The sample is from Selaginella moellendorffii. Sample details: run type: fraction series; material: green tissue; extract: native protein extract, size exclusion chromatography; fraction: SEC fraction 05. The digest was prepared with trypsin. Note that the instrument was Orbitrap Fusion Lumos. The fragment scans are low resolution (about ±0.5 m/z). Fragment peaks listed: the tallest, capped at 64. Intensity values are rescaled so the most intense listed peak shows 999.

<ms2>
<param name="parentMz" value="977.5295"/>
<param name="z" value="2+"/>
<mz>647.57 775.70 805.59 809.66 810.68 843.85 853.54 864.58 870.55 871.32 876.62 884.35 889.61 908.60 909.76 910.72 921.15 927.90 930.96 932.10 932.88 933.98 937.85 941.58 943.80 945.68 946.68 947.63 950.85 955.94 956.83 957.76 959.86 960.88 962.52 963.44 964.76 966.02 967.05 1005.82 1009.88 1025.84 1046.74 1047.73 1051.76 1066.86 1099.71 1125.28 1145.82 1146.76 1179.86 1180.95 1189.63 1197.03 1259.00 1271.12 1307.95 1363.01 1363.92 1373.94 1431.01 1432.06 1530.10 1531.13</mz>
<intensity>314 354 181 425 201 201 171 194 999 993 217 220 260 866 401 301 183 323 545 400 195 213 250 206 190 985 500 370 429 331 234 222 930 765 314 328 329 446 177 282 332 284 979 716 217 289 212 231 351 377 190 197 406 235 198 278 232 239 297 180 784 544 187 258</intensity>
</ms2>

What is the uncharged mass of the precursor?
Multiplying (m/z − 1.00728) by 2 gives a neutral mass of 1953.044 Da.

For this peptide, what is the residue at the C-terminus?
That is lysine (K).

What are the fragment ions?
- 647.57: y7
- 775.70: y8 +Q
- 945.68: y10 +GL
- 1046.74: y11 +T
- 1145.82: y12 +V
- 1259.00: y13 +L
- 1373.94: y14 +D
- 1431.01: y15 +G
- 1530.10: y16 +V
- 809.66: b8
- 908.60: b9 +V
- 1009.88: b10 +T
- 1066.86: b11 +G
- 1179.86: b12 +L
- 1307.95: b13 +Q
- 810.68: b8 M+1
- 909.76: b9 M+1
- 946.68: y10 M+1
- 1047.73: y11 M+1
- 1432.06: y15 M+1

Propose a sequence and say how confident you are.
VDPLVGDLVTGLQSAEGGVK
How sure: 99%
Alternative assignments: none close

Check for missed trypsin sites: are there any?
No missed cleavages.